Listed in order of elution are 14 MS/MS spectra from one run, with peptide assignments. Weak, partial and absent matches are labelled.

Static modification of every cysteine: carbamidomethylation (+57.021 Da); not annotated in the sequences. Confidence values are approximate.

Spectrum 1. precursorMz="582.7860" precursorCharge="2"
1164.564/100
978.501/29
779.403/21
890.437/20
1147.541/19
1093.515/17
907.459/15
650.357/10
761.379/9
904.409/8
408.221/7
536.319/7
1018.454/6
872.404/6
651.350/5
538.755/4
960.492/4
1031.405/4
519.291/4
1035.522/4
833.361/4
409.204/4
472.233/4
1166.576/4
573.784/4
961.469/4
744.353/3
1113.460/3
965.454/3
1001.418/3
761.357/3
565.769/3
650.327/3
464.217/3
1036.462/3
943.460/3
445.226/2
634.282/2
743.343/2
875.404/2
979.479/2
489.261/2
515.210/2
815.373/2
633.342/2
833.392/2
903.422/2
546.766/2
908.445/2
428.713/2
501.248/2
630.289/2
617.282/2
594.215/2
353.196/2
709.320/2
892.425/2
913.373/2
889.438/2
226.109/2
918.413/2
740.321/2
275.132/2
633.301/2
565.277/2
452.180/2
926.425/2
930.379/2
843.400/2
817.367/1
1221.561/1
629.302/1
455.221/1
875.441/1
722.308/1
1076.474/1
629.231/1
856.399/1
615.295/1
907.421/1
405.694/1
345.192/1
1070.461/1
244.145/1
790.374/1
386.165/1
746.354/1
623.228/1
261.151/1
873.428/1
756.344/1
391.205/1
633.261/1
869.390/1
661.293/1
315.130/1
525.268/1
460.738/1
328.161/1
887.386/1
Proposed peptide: ADAQQ(deam)NKFNK
Confidence in the match: 0.95
Competing matches: n/a
Cleavages seen: 9 of 9; Source protein: Immunoglobulin G-binding protein A (spa, P38507); Residues: 93-102
Peak identities:
| m/z | ion |
|---|---|
| 1164.56 | precursor |
| 978.50 | y(8) |
| 779.40 | y(6) |
| 890.44 | y(7)-NH3 |
| 1093.52 | y(9) |
| 907.46 | y(7) |
| 650.36 | y(5) |
| 904.41 | b(8) |
| 408.22 | y(3) |
| 536.32 | y(4) |
| 1018.45 | b(9) |
| 538.76 | y(9)-NH3^2 |
| 519.29 | y(4)-NH3 |
| 573.78 | precursor-H2O^2 |
| 961.47 | y(8)-NH3 |
| 1001.42 | b(9)-NH3 |
| 515.21 | b(5) |
| 633.34 | y(5)-NH3 |
| 740.32 | b(7)-NH3 |
| 386.17 | b(4) |
| 261.15 | y(2) |
| 315.13 | DAQ internal |
| 887.39 | b(8)-NH3 |

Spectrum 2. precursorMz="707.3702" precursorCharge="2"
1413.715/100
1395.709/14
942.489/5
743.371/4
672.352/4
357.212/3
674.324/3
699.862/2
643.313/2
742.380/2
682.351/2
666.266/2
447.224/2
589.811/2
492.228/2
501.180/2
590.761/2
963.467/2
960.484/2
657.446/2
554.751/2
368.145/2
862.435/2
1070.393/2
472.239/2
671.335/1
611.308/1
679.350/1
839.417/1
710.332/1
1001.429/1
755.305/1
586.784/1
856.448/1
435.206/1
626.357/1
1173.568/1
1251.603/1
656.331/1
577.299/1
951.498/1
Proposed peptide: KLN(deam)DAQAPKADNK
Confidence in the match: 0.80
Competing matches: n/a
Peak identities:
| m/z | ion |
|---|---|
| 942.49 | y(9) |
| 357.21 | b(3) |
| 643.31 | y(12)^2 |
| 742.38 | b(7) |
| 447.22 | y(4) |
| 472.24 | b(4) |
| 671.34 | b(6) |
| 839.42 | b(8) |
| 586.78 | y(11)^2 |
| 577.30 | b(11)^2 |

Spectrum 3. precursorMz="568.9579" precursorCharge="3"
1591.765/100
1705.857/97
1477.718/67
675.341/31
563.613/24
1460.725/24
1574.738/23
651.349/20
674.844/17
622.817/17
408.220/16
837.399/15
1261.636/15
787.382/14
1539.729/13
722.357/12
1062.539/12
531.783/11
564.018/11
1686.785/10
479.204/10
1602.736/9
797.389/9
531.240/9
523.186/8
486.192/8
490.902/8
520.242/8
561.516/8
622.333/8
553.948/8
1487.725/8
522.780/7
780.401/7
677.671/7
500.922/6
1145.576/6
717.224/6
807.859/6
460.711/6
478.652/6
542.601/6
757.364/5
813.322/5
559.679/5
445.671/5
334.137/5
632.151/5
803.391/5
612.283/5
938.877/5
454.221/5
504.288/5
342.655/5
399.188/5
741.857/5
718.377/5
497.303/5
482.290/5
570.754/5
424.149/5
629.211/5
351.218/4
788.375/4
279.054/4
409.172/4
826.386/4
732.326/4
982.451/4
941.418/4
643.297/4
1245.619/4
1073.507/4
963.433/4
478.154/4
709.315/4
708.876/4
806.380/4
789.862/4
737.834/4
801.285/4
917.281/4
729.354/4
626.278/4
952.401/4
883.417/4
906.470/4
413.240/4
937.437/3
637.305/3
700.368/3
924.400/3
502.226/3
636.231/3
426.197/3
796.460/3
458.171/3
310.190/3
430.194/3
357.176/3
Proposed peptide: LNESQAPKADN(deam)KFNK
Confidence in the match: 0.80
Competing matches: LNESQAPKADNKFN(deam)K, probability 0.05
Source protein: Immunoglobulin G-binding protein A (spa, P38507); Residues: 204-218
Peak identities for the leading candidate:
| m/z | ion |
|---|---|
| 1591.77 | y(14) |
| 1477.72 | y(13) |
| 1460.73 | y(13)-NH3 |
| 1574.74 | y(14)-NH3 |
| 651.35 | y(5) |
| 674.84 | y(12)^2 |
| 622.82 | y(11)-NH3^2 |
| 408.22 | y(3) |
| 837.40 | y(7) |
| 1261.64 | y(11) |
| 787.38 | y(14)-H2O^2 |
| 722.36 | b(7)-H2O |
| 1062.54 | y(9) |
| 531.78 | y(9)^2 |
| 622.33 | y(11)-H2O^2 |
| 522.78 | y(9)-H2O^2 |
| 643.30 | b(6) |
| 626.28 | b(6)-NH3 |
| 426.20 | b(4)-H2O |
| 357.18 | b(3) |

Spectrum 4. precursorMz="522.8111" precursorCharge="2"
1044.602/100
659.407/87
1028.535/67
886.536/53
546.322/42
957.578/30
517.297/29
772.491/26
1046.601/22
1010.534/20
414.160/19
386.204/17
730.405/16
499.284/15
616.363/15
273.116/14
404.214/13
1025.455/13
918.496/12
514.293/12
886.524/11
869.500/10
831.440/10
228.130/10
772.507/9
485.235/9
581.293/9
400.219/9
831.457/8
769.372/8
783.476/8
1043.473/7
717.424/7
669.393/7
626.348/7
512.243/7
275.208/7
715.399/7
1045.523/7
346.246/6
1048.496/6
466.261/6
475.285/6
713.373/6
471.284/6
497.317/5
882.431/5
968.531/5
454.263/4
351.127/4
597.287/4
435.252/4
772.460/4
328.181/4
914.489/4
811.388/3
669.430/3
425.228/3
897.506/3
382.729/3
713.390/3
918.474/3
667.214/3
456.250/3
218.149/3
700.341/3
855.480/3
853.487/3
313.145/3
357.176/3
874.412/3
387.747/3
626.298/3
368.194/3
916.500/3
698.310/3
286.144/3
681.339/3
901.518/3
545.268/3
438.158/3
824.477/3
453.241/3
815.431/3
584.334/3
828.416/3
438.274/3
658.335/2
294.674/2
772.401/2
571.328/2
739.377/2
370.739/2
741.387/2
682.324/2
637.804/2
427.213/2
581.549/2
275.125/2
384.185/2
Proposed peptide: SANLLAEAKK
Confidence in the match: 0.90
Competing matches: n/a
Cleavages seen: 8 of 9; Source protein: Immunoglobulin G-binding protein A (spa, P38507)
Peak identities:
| m/z | ion |
|---|---|
| 1044.60 | precursor |
| 659.41 | y(6) |
| 886.54 | y(8) |
| 546.32 | y(5) |
| 957.58 | y(9) |
| 772.49 | y(7) |
| 386.20 | b(4) |
| 499.28 | b(5) |
| 273.12 | b(3) |
| 514.29 | precursor-NH3^2 |
| 869.50 | y(8)-NH3 |
| 400.22 | AEAK internal |
| 275.21 | y(2) |
| 346.25 | y(3) |
| 475.29 | y(4) |
| 435.25 | y(8)-NH3^2 |
| 368.19 | b(4)-H2O |

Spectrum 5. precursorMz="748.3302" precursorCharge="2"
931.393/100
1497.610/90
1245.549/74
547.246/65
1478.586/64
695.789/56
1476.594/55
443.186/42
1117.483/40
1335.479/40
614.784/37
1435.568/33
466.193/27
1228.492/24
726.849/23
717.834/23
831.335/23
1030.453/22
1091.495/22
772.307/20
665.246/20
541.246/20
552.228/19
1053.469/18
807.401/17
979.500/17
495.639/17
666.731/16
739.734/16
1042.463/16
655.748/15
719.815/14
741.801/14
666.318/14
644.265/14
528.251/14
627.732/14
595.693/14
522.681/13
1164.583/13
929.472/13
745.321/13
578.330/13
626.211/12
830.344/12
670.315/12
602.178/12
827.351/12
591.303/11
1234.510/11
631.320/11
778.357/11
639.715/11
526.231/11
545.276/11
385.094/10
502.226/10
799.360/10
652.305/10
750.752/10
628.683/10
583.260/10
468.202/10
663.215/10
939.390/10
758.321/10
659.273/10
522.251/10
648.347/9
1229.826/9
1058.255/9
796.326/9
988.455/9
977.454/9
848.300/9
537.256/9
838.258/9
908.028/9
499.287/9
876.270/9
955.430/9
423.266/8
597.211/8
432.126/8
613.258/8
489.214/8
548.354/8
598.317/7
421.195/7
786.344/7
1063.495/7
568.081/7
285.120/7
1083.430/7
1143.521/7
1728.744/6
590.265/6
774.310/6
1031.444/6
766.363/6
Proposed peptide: SYQSVTCQVTHEG
Confidence in the match: 0.99
Competing matches: n/a
Cleavages seen: 7 of 12
Peak identities:
| m/z | ion |
|---|---|
| 931.39 | y(8) |
| 1245.55 | y(11) |
| 547.25 | b(5)-H2O |
| 443.19 | y(4) |
| 1117.48 | y(10) |
| 466.19 | b(4) |
| 1030.45 | y(9) |
| 1053.47 | b(9) |
| 666.32 | b(6) |
| 830.34 | y(7) |
| 670.32 | y(6) |
| 652.31 | y(6)-H2O |
| 489.21 | VTCQ internal |

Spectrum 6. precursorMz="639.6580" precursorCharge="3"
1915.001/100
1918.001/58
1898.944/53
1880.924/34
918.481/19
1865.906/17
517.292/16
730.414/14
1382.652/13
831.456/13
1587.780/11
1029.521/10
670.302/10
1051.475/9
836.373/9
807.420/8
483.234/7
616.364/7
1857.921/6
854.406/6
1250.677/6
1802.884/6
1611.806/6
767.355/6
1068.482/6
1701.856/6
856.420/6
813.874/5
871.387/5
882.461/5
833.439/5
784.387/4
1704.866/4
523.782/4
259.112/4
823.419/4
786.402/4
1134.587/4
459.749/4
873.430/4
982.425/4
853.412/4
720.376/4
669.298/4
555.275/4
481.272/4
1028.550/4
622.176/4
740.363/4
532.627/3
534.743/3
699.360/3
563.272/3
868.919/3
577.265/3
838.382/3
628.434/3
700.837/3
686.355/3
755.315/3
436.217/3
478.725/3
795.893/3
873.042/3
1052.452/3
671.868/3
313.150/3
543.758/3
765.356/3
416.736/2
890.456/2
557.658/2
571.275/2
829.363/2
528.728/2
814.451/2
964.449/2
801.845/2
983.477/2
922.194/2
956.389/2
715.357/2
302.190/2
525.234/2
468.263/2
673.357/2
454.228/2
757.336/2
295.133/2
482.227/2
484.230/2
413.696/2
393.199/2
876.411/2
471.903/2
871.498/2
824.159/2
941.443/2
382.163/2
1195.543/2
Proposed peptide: QSLKDDPSQSTNVLGEAK
Confidence in the match: 0.90
Competing matches: n/a
Cleavages seen: 8 of 17; Source protein: Immunoglobulin G-binding protein A (spa, P38507); Residues: 127-144
Peak identities:
| m/z | ion |
|---|---|
| 918.48 | y(9) |
| 517.29 | y(5) |
| 730.41 | y(7) |
| 1382.65 | b(13)-H2O |
| 831.46 | y(8) |
| 1029.52 | y(10)-NH3 |
| 670.30 | b(6)-NH3 |
| 616.36 | y(6) |
| 854.41 | b(8)-NH3 |
| 767.36 | b(7)-NH3 |
| 1068.48 | b(10)-H2O |
| 1701.86 | y(16) |
| 784.39 | b(7) |
| 523.78 | y(10)^2 |
| 459.75 | y(9)^2 |
| 853.41 | b(8)-H2O |
| 555.28 | b(5)-NH3 |
| 1028.55 | y(10)-H2O |
| 534.74 | b(10)-H2O^2 |
| 700.84 | b(13)^2 |
| 436.22 | b(8)^2 |
| 313.15 | PSQ internal |
| 543.76 | b(10)^2 |

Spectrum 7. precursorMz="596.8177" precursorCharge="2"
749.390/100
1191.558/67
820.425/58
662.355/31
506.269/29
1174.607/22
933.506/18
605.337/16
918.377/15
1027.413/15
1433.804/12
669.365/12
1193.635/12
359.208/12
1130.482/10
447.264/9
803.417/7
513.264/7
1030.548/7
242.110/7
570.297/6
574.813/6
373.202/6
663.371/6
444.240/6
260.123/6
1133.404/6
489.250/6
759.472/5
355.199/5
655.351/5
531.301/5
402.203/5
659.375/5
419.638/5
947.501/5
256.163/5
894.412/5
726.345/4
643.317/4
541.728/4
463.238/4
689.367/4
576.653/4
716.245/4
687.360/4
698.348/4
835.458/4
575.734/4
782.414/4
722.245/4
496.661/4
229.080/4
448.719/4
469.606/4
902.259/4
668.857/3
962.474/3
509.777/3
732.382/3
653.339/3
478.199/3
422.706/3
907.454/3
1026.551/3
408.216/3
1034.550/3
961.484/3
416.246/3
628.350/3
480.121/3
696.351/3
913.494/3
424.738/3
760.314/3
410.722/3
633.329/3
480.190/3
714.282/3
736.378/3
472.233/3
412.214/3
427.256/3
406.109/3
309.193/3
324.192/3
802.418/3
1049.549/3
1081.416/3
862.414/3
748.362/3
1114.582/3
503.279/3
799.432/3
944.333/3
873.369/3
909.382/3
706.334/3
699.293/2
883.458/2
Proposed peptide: ASTLASGVPSRF
Confidence in the match: 0.99
Competing matches: n/a
Cleavages seen: 7 of 11
Peak identities:
| m/z | ion |
|---|---|
| 749.39 | y(7) |
| 820.43 | y(8) |
| 662.36 | y(6) |
| 506.27 | y(4) |
| 933.51 | y(9) |
| 605.34 | y(5) |
| 513.26 | b(6)-H2O |
| 242.11 | b(3)-H2O |
| 373.20 | b(4) |
| 444.24 | b(5) |
| 260.12 | b(3) |
| 489.25 | y(4)-NH3 |
| 355.20 | b(4)-H2O |
| 402.20 | y(8)-NH3^2 |
| 687.36 | b(8) |
| 1034.55 | y(10) |
| 416.25 | a(5) |
| 410.72 | y(8)^2 |
| 802.42 | y(8)-H2O |

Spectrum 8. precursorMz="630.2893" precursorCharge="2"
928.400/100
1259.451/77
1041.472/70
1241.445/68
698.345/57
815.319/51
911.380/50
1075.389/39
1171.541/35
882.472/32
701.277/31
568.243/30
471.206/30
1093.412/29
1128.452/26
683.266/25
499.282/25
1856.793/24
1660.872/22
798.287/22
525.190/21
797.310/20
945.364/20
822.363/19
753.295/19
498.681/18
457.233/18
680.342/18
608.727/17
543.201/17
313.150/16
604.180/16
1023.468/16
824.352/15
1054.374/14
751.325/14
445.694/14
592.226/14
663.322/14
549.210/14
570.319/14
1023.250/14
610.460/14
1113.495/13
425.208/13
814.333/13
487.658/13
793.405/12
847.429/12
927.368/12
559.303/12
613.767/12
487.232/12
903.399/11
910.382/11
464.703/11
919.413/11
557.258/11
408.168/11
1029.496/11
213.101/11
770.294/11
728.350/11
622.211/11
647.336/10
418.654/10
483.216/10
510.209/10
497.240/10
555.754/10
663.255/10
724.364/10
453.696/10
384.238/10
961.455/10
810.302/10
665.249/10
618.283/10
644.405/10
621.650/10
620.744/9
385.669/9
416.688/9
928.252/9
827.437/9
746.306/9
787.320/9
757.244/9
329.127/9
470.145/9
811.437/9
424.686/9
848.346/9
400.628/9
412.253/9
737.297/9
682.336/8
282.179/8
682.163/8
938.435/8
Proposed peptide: DDPSQSANLLAE
Confidence in the match: 0.85
Competing matches: n/a
Cleavages seen: 5 of 11; Source protein: Immunoglobulin G-binding protein A (spa, P38507)
Peak identities:
| m/z | ion |
|---|---|
| 928.40 | b(9) |
| 1041.47 | b(10) |
| 815.32 | b(8) |
| 911.38 | b(9)-NH3 |
| 701.28 | b(7) |
| 683.27 | b(7)-H2O |
| 798.29 | b(8)-NH3 |
| 525.19 | b(5)-H2O |
| 797.31 | b(8)-H2O |
| 543.20 | b(5) |
| 313.15 | PSQ internal |
| 1023.47 | b(10)-H2O |
| 559.30 | y(5) |
| 910.38 | b(9)-H2O |
| 827.44 | y(8)-H2O |
| 787.32 | a(8) |
| 412.25 | ANLL internal |

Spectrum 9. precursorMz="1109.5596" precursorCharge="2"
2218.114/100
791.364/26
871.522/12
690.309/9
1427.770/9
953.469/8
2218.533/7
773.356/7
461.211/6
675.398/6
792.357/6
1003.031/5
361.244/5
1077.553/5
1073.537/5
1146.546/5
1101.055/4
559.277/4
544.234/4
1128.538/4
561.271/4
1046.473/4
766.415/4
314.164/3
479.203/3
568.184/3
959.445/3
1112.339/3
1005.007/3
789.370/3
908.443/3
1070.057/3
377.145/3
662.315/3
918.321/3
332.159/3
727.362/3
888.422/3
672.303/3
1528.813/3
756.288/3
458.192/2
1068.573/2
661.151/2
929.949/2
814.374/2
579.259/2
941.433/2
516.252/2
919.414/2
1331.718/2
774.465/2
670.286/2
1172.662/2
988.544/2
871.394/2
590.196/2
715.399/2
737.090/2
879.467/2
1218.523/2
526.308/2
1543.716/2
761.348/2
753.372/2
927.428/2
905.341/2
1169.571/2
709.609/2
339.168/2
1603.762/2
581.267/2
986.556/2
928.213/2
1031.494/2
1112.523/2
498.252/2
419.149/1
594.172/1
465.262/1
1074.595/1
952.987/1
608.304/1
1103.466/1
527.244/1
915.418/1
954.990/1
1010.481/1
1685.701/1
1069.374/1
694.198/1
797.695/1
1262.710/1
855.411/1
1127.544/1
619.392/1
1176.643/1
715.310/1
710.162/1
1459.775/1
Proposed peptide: DVVM(ox)TQTPASVSDPVGGTVTIK
Confidence in the match: 0.75
Competing matches: n/a
Peak identities:
| m/z | ion |
|---|---|
| 2218.11 | precursor |
| 791.36 | b(7) |
| 871.52 | y(9) |
| 690.31 | b(6) |
| 1427.77 | y(15) |
| 773.36 | b(7)-H2O |
| 461.21 | b(4) |
| 675.40 | y(7) |
| 361.24 | y(3) |
| 1101.06 | precursor-NH3^2 |
| 544.23 | b(5)-H2O |
| 1128.54 | b(11)-NH3 |
| 1046.47 | b(10) |
| 959.45 | b(9) |
| 377.15 | M(ox)TQ internal |
| 662.32 | a(6) |
| 727.36 | b(7)-CH4SO |
| 888.42 | b(8) |
| 672.30 | b(6)-H2O |
| 1528.81 | y(16) |
| 941.43 | b(9)-H2O |
| 774.47 | y(8) |
| 1172.66 | y(12) |
| 871.39 | b(8)-NH3 |
| 879.47 | y(18)^2 |
| 1543.72 | b(15) |
| 986.56 | y(10) |
| 498.25 | b(5)-CH4SO |
| 952.99 | y(19)^2 |
| 1127.54 | b(11)-H2O |

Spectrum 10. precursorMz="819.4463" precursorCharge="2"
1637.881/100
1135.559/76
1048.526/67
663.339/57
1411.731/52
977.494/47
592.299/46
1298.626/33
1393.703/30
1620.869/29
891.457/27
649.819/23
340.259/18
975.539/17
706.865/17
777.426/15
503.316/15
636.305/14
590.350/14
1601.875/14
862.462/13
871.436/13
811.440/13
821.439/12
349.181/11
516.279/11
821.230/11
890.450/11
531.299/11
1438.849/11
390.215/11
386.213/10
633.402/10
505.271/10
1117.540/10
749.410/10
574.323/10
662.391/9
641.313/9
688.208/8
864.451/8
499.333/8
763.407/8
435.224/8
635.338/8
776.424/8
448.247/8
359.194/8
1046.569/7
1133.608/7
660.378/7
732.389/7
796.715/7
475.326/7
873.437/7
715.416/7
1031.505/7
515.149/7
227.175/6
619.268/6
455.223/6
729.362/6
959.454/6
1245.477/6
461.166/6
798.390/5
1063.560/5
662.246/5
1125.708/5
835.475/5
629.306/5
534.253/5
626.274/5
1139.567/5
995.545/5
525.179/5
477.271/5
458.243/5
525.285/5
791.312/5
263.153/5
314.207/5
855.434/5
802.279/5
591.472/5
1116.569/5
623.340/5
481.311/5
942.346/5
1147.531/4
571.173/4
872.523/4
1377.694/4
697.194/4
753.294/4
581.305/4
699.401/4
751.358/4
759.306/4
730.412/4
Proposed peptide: GLIYRASTLASGVSSR
Confidence in the match: 0.40
Competing matches: n/a
Peak identities:
| m/z | ion |
|---|---|
| 1637.88 | precursor |
| 663.34 | y(7) |
| 592.30 | y(6) |
| 975.54 | b(9) |
| 862.46 | b(8) |
| 349.18 | y(3) |
| 505.27 | y(5) |
| 776.42 | y(8) |
| 448.25 | y(4) |
| 1133.61 | b(11) |
| 732.39 | b(15)^2 |

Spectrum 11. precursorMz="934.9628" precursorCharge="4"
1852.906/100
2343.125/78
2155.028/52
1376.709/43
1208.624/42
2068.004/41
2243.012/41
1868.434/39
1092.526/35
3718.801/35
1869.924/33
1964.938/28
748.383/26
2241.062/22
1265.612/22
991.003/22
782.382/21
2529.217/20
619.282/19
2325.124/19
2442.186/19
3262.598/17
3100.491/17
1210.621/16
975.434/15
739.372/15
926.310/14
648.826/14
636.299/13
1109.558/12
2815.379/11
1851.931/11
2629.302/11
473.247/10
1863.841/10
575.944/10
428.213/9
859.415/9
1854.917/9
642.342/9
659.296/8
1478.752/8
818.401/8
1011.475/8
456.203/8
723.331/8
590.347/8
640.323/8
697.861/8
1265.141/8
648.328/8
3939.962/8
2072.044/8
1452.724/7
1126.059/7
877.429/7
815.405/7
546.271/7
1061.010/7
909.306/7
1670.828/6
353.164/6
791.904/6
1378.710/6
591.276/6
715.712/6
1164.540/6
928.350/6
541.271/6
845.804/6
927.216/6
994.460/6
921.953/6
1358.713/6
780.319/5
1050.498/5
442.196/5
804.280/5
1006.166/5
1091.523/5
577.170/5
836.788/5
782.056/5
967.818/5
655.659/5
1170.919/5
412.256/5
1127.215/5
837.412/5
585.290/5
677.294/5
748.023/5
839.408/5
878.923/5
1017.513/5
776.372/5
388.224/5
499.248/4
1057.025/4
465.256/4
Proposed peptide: QSSGLYSLSSVVSVTSSSQPVTCNVAHPATN(deam)TKVDK
Confidence in the match: 0.45
Competing matches: QSSGLYSLSSVVSVTSSSQPVTCN(deam)VAHPATNTKVDK, probability 0.35
Peak identities for the leading candidate:
| m/z | ion |
|---|---|
| 1852.91 | y(17) |
| 2343.13 | y(22) |
| 2155.03 | y(20) |
| 1376.71 | b(14)-H2O |
| 1208.62 | b(12) |
| 2068.00 | y(19) |
| 1092.53 | b(11)-NH3 |
| 1964.94 | b(20)-NH3 |
| 991.00 | y(18)^2 |
| 2529.22 | y(24) |
| 619.28 | b(6)-NH3 |
| 2325.12 | b(23)-NH3 |
| 2442.19 | y(23) |
| 636.30 | b(6) |
| 1109.56 | b(11) |
| 1478.75 | b(15)-NH3 |
| 818.40 | b(8)-H2O |
| 456.20 | b(5)-NH3 |
| 723.33 | b(7) |
| 590.35 | y(5) |
| 1265.14 | y(24)^2 |
| 1378.71 | y(13)-NH3 |
| 1091.52 | b(11)-H2O |
| 967.82 | y(28)^3 |
| 748.02 | y(21)^3 |

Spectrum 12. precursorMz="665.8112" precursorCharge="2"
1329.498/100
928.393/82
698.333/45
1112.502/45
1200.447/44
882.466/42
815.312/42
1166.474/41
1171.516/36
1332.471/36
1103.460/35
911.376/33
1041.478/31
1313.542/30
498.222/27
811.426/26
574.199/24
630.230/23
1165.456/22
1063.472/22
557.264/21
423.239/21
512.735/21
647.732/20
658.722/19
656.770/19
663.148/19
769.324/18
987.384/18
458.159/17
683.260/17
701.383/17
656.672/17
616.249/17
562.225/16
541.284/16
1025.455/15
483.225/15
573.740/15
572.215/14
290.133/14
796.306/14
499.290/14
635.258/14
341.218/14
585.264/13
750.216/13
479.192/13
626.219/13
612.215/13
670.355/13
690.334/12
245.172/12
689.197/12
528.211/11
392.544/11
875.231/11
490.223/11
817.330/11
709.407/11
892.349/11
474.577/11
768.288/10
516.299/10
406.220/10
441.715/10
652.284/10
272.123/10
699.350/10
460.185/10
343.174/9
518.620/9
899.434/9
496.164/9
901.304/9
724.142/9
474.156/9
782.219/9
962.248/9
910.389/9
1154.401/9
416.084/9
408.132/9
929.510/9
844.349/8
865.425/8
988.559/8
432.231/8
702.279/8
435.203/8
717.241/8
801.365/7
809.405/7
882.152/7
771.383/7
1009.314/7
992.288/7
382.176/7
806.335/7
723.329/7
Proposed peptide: DDPSQSANLLAEA
Confidence in the match: 0.75
Competing matches: n/a
Peak identities:
| m/z | ion |
|---|---|
| 928.39 | b(9) |
| 815.31 | b(8) |
| 911.38 | b(9)-NH3 |
| 1041.48 | b(10) |
| 630.23 | b(6) |
| 683.26 | b(7)-H2O |
| 701.38 | y(7) |
| 290.13 | y(3) |
| 341.22 | NLL internal |
| 516.30 | y(5) |
| 272.12 | y(3)-H2O |
| 899.43 | y(9)-NH3 |
| 910.39 | b(9)-H2O |
| 771.38 | y(8)-NH3 |

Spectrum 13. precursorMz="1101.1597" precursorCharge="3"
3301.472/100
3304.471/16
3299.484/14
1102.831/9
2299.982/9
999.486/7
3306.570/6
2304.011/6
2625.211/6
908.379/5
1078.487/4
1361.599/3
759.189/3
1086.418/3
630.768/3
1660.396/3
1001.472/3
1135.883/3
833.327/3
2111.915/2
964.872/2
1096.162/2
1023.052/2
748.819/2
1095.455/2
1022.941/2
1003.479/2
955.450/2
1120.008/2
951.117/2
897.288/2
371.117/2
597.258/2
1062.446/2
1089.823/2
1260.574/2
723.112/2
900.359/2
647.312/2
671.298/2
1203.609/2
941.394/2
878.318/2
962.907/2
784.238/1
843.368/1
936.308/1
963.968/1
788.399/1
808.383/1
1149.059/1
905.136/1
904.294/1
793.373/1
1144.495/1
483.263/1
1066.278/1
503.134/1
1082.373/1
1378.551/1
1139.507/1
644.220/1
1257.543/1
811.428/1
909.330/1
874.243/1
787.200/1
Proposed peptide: ADNN(deam)FNKEQQN(deam)AFYEILNM(ox)PNLNEEQR
Confidence in the match: 0.15
Competing matches: ADN(deam)NFNKEQQN(deam)AFYEILNM(ox)PNLNEEQR, probability 0.15; ADNNFN(deam)KEQQN(deam)AFYEILNM(ox)PNLNEEQR, probability 0.15; ADNN(deam)FNKEQQ(deam)NAFYEILNM(ox)PNLNEEQR, probability 0.05
Peak identities for the leading candidate:
| m/z | ion |
|---|---|
| 3301.47 | precursor |
| 999.49 | y(8) |
| 2625.21 | y(21) |
| 908.38 | b(15)^2 |
| 1078.49 | b(18)^2 |
| 1361.60 | y(22)-NH3^2 |
| 1062.45 | b(9) |
| 1260.57 | y(10) |
| 788.40 | y(6) |
| 808.38 | y(13)^2 |
| 1257.54 | b(21)^2 |

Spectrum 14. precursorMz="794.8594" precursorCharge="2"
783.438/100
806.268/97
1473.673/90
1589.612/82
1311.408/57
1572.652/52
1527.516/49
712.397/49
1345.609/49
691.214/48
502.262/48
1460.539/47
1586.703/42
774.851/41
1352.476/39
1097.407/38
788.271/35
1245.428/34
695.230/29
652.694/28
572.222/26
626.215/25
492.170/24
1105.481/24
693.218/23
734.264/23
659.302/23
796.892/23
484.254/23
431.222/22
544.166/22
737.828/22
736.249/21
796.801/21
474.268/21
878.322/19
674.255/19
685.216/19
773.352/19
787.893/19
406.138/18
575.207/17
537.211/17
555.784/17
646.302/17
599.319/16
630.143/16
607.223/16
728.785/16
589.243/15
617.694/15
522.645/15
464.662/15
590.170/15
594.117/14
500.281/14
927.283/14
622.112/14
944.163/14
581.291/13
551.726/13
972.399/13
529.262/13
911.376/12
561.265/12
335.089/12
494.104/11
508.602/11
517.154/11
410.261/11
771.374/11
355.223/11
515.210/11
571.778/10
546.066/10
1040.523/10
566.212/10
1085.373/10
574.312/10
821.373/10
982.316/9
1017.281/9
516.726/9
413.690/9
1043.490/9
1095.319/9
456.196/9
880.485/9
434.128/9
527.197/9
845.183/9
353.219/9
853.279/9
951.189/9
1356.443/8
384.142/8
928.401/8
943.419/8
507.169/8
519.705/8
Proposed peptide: APSVFPLAPCCGDTP
Confidence in the match: 0.99
Competing matches: n/a
Cleavages seen: 7 of 14
Peak identities:
| m/z | ion |
|---|---|
| 783.44 | b(8) |
| 806.27 | y(7) |
| 1473.67 | b(14) |
| 712.40 | b(7) |
| 691.21 | y(6)-H2O |
| 502.26 | b(5) |
| 788.27 | y(7)-H2O |
| 484.25 | b(5)-H2O |
| 474.27 | a(5) |
| 599.32 | b(6) |
| 590.17 | PCCGD internal |
| 972.40 | y(9)-H2O |
| 1040.52 | b(10) |
| 880.49 | b(9) |

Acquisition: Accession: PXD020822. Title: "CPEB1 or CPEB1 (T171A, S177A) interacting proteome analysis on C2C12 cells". Biological source: Mus musculus. The sample: strain: C2C12; material: myoblast cells; treatment: mVenus antibody immunoprecipitation; time: 48 hours after transfection; medium: DMEM with 10% fetal bovine serum. Protein digestion was performed with trypsin. Instrument = timsTOF Pro.